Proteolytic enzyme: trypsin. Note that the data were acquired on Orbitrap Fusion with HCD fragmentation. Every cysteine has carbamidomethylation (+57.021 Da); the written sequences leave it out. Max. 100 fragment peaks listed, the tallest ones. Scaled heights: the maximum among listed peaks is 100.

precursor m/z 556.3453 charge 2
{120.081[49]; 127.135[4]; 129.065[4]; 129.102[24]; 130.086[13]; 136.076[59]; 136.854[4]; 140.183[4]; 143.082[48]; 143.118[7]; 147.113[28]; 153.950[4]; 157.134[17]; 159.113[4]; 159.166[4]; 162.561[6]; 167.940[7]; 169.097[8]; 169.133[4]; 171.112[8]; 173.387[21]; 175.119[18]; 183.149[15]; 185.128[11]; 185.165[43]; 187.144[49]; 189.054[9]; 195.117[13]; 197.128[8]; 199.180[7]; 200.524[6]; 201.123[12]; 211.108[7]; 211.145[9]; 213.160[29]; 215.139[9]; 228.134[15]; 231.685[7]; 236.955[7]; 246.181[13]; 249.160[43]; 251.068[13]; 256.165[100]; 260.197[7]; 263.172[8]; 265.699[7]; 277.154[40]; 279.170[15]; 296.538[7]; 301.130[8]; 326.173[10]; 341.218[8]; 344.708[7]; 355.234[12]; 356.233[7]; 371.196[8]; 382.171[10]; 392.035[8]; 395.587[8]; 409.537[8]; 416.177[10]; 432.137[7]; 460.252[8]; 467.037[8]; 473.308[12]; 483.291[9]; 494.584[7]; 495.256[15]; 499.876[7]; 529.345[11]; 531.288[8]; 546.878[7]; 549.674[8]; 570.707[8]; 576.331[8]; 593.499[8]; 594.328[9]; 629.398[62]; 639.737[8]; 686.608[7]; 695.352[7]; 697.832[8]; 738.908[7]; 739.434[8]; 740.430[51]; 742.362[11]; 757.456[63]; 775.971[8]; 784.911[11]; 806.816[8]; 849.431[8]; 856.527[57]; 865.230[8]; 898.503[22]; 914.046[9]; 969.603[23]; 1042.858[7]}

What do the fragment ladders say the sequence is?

Precursor m/z 556.3453, charge 2+, neutral mass 1110.676 Da.

Take water plus a proton (19.018) as the start and read the y series from the C-terminus:
y1 147.113: +128.095 = K
y2 246.181: +99.068 = V
y4 473.308: +227.127 = a gap that could be A + R, or L/I + N, or Q + V
y(n) 629.398: +156.090 = a gap that could be R, or G + V
y(n) 757.456: +128.058 = Q
y(n) 856.527: +99.071 = V
y(n) 969.603: +113.076 = L/I
From the final y ion to the whole peptide (MH+): 142.08 = possibly A + A

Reading from the N-terminal end, the b series starts at a proton (1.007):
b(n) 143.082: +142.075 = possibly A + A
b(n) 256.165: +113.083 = L/I
b(n) 355.234: +99.069 = V
b(n) 483.291: +128.057 = Q

So far the sequence reads <gap 142.075>LVQ<gap 156.090><gap 227.127>VK, with masses in place of the unread parts. Each L may be isoleucine.

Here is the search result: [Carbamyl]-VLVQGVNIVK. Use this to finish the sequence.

[Carbamyl]-V accounts for the 142.075 gap (calc. 142.074).
GV accounts for the 156.090 gap (calc. 156.090).
NI accounts for the 227.127 gap (calc. 227.127).
Calculated mass 1110.676 Da; observed 1110.676 Da.

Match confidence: high, 90%
Peak labels: 147.113 y1 +K; 246.181 y2 +V; 473.308 y4 +NI; 629.398 y6 +GV; 757.456 y7 +Q; 856.527 y8 +V; 969.603 y9 +L; 143.082 b1 +[Carbamyl]-V; 256.165 b2 +L; 355.234 b3 +V; 483.291 b4 +Q; 129.102 y1-H2O; 130.086 y1-NH3; 740.430 y7-NH3; 341.218 internal LVQ